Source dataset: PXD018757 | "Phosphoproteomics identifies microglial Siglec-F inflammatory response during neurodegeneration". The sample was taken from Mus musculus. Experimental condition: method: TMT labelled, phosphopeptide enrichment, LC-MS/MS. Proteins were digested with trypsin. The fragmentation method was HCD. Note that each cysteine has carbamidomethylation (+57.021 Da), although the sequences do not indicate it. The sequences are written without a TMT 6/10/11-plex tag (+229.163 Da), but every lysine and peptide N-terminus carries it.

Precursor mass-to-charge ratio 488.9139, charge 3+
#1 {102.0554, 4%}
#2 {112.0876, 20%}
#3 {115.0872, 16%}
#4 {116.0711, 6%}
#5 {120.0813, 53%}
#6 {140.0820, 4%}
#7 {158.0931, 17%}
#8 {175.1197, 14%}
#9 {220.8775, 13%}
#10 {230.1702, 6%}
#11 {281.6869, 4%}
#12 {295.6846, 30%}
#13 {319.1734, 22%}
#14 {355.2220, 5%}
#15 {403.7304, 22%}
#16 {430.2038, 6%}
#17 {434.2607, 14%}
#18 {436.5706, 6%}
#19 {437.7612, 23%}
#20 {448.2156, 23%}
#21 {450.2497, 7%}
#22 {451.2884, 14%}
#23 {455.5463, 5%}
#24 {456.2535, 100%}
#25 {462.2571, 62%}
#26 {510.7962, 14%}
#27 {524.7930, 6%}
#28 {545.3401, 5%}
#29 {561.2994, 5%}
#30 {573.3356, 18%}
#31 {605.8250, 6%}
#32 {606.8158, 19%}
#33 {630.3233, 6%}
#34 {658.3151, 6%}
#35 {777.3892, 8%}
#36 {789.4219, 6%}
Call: GFRFS[+79.9663]LEGSR
Estimated probability: 99%
Lower-ranked matches: none in contention
Theoretical neutral mass: 1463.7125 Da
Mass error: +5.0 ppm
Matched intensity: 63%
Cleavages seen: 6 of 9
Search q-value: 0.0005
Protein: Sodium channel protein type 2 subunit alpha (Scn2a, B1AWN6)
Location: 536-545
Protein's organism: Mus musculus
Measured neutral mass: 1463.720 Da
Order not fixed by the main ion series: G1-F2, F4-S5, G8-S9
Ion assignments:
#1 {102.0554, 4%} "Imm-E"
#2 {112.0876, 20%} "Imm-R-NH3"
#3 {115.0872, 16%} "unassigned"
#4 {116.0711, 6%} "unassigned"
#5 {120.0813, 53%} "Imm-F"
#6 {140.0820, 4%} "unassigned"
#7 {158.0931, 17%} "y1-NH3"
#8 {175.1197, 14%} "y1"
#9 {220.8775, 13%} "unassigned"
#10 {230.1702, 6%} "cleaved tag"
#11 {281.6869, 4%} "unassigned"
#12 {295.6846, 30%} "b3(2+)"
#13 {319.1734, 22%} "y3"
#14 {355.2220, 5%} "unassigned"
#15 {403.7304, 22%} "b5-H3PO4(2+)"
#16 {430.2038, 6%} "y4-H2O"
#17 {434.2607, 14%} "b2"
#18 {436.5706, 6%} "unassigned"
#19 {437.7612, 23%} "unassigned"
#20 {448.2156, 23%} "y4"
#21 {450.2497, 7%} "unassigned"
#22 {451.2884, 14%} "unassigned"
#23 {455.5463, 5%} "unassigned"
#24 {456.2535, 100%} "precursor-H3PO4(3+)"
#25 {462.2571, 62%} "unassigned"
#26 {510.7962, 14%} "unassigned"
#27 {524.7930, 6%} "b7-H3PO4(2+)"
#28 {545.3401, 5%} "unassigned"
#29 {561.2994, 5%} "y5"
#30 {573.3356, 18%} "b3-NH3"
#31 {605.8250, 6%} "unassigned"
#32 {606.8158, 19%} "unassigned"
#33 {630.3233, 6%} "y6-H3PO4"
#34 {658.3151, 6%} "unassigned"
#35 {777.3892, 8%} "y7-H3PO4"
#36 {789.4219, 6%} "unassigned"